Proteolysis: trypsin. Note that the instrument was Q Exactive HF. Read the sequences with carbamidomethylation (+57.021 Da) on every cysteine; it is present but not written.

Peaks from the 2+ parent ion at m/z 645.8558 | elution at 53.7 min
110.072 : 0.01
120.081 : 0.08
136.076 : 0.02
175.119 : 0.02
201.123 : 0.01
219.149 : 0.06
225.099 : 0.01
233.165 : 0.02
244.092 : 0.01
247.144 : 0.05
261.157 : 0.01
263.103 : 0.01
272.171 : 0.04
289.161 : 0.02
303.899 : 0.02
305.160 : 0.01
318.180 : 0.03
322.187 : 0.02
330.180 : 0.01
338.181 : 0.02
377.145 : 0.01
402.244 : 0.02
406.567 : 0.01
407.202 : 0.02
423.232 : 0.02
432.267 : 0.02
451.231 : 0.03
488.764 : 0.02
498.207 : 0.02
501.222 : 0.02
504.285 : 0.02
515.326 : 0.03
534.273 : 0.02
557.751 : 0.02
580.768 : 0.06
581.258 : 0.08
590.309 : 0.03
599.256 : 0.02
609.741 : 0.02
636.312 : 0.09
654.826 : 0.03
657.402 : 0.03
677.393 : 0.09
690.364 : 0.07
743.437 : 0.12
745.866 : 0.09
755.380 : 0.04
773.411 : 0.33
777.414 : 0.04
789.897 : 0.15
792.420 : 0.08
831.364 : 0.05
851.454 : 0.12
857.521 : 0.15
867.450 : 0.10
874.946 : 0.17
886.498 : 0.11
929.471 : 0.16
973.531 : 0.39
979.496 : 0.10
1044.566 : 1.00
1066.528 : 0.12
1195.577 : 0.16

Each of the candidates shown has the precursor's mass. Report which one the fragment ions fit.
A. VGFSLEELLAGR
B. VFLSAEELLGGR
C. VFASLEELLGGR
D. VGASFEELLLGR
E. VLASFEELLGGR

Which one? C, VFASLEELLGGR.

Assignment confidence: confident, 99%
Fragment assignments:
120.081,immonium F
175.119,y1
201.123,internal SL
219.149,a2
247.144,b2
289.161,y3
318.180,b3
402.244,y4
515.326,y5
773.411,y7
886.498,y8
973.531,y9
1044.566,y10